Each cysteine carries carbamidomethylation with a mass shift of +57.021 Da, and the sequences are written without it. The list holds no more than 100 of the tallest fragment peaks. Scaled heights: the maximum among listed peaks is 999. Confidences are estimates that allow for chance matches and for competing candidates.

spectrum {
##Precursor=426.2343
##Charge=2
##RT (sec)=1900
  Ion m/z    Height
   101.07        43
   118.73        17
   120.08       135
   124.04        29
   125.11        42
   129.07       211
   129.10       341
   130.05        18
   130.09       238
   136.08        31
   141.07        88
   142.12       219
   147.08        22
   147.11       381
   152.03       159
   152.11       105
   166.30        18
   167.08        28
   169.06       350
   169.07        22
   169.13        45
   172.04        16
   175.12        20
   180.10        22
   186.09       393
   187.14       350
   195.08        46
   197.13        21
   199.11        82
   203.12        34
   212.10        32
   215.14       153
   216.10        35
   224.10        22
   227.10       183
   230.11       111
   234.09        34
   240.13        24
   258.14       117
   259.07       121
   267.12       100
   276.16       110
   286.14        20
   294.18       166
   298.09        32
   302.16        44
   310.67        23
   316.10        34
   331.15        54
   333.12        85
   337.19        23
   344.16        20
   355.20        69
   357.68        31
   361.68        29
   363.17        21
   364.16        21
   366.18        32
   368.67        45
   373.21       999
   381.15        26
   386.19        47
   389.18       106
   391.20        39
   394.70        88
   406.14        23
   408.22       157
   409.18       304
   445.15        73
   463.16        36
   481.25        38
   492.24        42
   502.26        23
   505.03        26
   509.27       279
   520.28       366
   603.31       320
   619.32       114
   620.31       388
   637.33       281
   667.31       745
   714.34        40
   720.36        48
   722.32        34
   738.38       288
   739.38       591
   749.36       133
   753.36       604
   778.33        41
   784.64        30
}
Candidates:
#1 LTQTNFK: secure
Modified residues: none
Elemental formula: C38H62N10O12
Mass error: -1.0 ppm
Matched intensity: 30%
Cleavages seen: 6 of 6
From protein: Dynein heavy chain at 16F (Dhc16F, Q9VWZ3)
Taxon: Drosophila melanogaster
Stretches of unproven order: none
Peak assignments:
- y1, 147.11
- y2, 294.18
- y3, 408.22
- y4, 509.27
- y5, 637.33
- y6, 738.38
- b2, 215.14
- y1-H2O, 129.10
- y1-NH3, 130.09
- y3-NH3, 391.20
- y4-NH3, 492.24
- y5-H2O, 619.32
- y5-NH3, 620.31
- b2-H2O, 197.13
- a2, 187.14
- internal QTN, 344.16
- Q immonium, 101.07
- F immonium, 120.08
Probably mixed in: GQM[+15.9949]FPEK (2+, m/z 426.70): b2 186.09, y2 276.16, b3 333.12, y3 373.21, y4 520.28, y5 667.31

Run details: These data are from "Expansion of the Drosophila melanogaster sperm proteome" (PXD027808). The specimen is from Drosophila melanogaster. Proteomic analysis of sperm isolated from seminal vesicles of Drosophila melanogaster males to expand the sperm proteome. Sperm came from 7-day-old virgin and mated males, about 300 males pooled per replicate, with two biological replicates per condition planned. Sample details: strain: w1118; material: sperm from seminal vesicles; time: 7 days old; medium: cornmeal medium. Proteolysis: trypsin. Acquisition instrument: Q Exactive.